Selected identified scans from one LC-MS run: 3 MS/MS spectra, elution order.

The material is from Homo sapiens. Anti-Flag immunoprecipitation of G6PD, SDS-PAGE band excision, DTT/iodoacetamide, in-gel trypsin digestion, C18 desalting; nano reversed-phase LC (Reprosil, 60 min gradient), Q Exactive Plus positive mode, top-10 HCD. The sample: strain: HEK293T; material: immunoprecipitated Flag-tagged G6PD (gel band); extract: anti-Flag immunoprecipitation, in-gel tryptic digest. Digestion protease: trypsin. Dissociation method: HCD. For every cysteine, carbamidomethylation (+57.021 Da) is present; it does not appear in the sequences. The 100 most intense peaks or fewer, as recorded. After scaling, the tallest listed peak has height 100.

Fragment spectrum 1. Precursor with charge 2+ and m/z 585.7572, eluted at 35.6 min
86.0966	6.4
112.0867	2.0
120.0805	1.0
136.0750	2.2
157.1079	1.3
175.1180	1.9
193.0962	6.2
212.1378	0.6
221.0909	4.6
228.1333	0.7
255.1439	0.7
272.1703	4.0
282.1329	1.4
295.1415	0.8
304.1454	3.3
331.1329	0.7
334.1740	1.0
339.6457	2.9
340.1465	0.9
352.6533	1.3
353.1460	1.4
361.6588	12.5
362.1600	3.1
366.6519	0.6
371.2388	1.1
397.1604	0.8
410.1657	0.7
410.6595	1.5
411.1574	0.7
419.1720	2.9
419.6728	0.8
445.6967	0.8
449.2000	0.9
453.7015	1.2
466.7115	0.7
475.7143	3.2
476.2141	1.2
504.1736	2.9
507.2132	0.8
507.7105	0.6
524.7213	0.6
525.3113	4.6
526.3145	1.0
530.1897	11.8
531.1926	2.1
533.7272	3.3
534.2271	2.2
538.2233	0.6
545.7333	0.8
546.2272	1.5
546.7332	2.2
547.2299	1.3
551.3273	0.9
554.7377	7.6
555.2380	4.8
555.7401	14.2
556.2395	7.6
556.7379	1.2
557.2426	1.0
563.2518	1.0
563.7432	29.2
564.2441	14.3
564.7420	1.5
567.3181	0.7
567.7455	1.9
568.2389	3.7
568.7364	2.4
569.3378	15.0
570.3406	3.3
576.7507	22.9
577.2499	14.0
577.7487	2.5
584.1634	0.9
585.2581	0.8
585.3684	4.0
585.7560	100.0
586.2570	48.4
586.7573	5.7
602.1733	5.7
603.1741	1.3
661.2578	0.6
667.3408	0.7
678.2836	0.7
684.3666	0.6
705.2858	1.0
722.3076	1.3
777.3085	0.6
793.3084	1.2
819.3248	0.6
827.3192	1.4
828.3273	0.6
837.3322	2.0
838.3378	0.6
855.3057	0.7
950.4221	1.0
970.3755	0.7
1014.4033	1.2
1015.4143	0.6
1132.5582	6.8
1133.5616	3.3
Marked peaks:
585.7560	parent^2
586.2570	parent^2 M+1
576.7507	parent-18^2
569.3378	y5
577.2499	parent-18^2 M+1
361.6588	y6^2
86.0966	imm(L/I)
193.0962	a2
586.7573	parent^2 M+2
602.1733	b5
221.0909	b2
272.1703	y2
570.3406	y5 M+1
475.7143	y8^2
362.1600	y6^2 M+1
419.1720	y7^2
577.7487	parent-18^2 M+2
136.0750	imm(Y)
112.0867	imm(R-17)
837.3322	y7
175.1180	y1
410.6595	y7-17^2
353.1460	y6-17^2
352.6533	y6-18^2
722.3076	y6
603.1741	b5 M+1
157.1079	y1-18
476.2141	y8^2 M+1
371.2388	y3
950.4221	y8
334.1740	b3
705.2858	y6-17
449.2000	b4
551.3273	y5-18
419.6728	y7^2 M+1
410.1657	y7-18^2
466.7115	y8-18^2
255.1439	y2-17
411.1574	y7-17^2 M+1
819.3248	y7-18
838.3378	y7 M+1
Possible sequences: {"GYLDDPTVPR and a calcium ion in place of two protons (+37.947 Da), position not fixed by the fragments": 0.90}

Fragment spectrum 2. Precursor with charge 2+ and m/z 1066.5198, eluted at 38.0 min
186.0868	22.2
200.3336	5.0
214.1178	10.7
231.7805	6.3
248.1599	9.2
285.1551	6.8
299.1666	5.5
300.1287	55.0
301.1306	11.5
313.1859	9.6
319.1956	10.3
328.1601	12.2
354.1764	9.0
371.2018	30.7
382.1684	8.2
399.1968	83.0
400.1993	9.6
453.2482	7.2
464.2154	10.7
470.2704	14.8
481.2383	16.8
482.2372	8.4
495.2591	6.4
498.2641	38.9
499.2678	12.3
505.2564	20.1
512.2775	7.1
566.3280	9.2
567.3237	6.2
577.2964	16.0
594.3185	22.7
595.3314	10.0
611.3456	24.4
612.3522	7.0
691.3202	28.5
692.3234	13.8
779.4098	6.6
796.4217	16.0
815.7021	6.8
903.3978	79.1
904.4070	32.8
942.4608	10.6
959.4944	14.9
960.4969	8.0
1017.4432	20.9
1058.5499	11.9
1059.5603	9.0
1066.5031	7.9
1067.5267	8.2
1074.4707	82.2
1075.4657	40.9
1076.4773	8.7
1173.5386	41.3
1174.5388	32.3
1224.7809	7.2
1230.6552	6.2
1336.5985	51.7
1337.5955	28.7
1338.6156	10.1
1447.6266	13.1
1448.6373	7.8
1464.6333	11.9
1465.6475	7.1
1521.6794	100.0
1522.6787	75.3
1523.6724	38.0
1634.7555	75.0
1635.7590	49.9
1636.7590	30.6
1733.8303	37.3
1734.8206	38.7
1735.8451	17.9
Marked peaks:
1521.6794	y15
399.1968	b4
1074.4707	y11
903.3978	y9
1522.6787	y15 M+1
1634.7555	y16
300.1287	b3
1336.5985	y13
1635.7590	y16 M+1
1173.5386	y12
1075.4657	y11 M+1
498.2641	b5
1734.8206	y17 M+1
1523.6724	y15 M+2
1733.8303	y17
904.4070	y9 M+1
1174.5388	y12 M+1
371.2018	a4
1636.7590	y16 M+2
1337.5955	y13 M+1
691.3202	y7
611.3456	b6
594.3185	b6-17
186.0868	b2
1017.4432	y10
505.2564	y5
481.2383	b5-17
796.4217	b8
959.4944	b9
470.2704	a5
692.3234	y7 M+1
1447.6266	y14-17
499.2678	b5 M+1
328.1601	internal-NNV
1464.6333	y14
1058.5499	b10
301.1306	b3 M+1
214.1178	internal-NV
942.4608	b9-17
319.1956	y3
400.1993	b4 M+1
313.1859	internal-NVV
248.1599	y2
1059.5603	b10 M+1
1076.4773	y11 M+2
482.2372	b5-17 M+1
382.1684	b4-17
960.4969	b9 M+1
1448.6373	y14-17 M+1
1465.6475	y14 M+1
612.3522	b6 M+1
779.4098	b8-17
Possible sequences: {"ANNVVLGQYVGNPDGEGEATK": 0.99}

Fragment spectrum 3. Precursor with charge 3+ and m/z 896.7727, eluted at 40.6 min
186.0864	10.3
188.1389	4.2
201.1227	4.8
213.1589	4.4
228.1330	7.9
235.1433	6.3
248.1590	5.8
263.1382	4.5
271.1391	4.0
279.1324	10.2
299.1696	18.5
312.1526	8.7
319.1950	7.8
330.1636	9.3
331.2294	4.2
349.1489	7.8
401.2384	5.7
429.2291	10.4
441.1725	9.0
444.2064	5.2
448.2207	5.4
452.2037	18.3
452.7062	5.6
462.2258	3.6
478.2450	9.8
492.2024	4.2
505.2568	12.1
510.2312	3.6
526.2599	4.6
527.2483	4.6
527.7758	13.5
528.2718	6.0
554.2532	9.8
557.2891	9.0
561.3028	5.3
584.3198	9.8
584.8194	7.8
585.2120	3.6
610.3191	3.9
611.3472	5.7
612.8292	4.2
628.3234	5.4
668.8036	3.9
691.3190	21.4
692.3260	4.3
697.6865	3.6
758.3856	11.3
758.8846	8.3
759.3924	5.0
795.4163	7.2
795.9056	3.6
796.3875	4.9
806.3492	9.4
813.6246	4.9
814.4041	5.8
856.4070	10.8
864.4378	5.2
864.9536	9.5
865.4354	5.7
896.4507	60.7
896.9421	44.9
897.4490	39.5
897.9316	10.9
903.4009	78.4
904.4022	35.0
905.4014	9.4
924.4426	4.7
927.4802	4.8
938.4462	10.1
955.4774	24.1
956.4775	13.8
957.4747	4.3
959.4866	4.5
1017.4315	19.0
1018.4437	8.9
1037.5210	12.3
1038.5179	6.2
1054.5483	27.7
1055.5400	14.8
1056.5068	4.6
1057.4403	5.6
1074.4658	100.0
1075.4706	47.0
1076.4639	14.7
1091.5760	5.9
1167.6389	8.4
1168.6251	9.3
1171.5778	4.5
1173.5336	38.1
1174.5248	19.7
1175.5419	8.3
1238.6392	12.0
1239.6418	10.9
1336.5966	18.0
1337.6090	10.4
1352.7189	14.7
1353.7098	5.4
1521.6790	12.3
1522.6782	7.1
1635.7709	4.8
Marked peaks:
1074.4658	y11
903.4009	y9
1075.4706	y11 M+1
1173.5336	y12
904.4022	y9 M+1
1054.5483	b10
955.4774	b9
691.3190	y7
1017.4315	y10
299.1696	internal-VQA
452.2037	y9^2
1336.5966	y13
1352.7189	b13
956.4775	b9 M+1
1037.5210	b10-17
1521.6790	y15
505.2568	y5
856.4070	b8
1337.6090	y13 M+1
429.2291	b4
186.0864	internal-AN
938.4462	b9-17
905.4014	y9 M+2
806.3492	y8
330.1636	b3
557.2891	b5
1018.4437	y10 M+1
312.1526	b3-18
1167.6389	b11
228.1330	internal-VQ
319.1950	y3
349.1489	internal-GQY
1522.6782	y15 M+1
235.1433	internal-YV-28
1038.5179	b10-17 M+1
248.1590	y2
401.2384	a4
1057.4403	y11-17
452.7062	y9^2 M+1
628.3234	b6
444.2064	internal-SEVQ
201.1227	b2
927.4802	a9
263.1382	internal-YV
213.1589	internal-VL
692.3260	y7 M+1
957.4747	b9 M+2
271.1391	internal-VGN
668.8036	y13^2
610.3191	b6-18
585.2120	internal-PDGEGE
Possible sequences: {"ISEVQANNVVLGQYVGNPDGEGEATK": 0.99}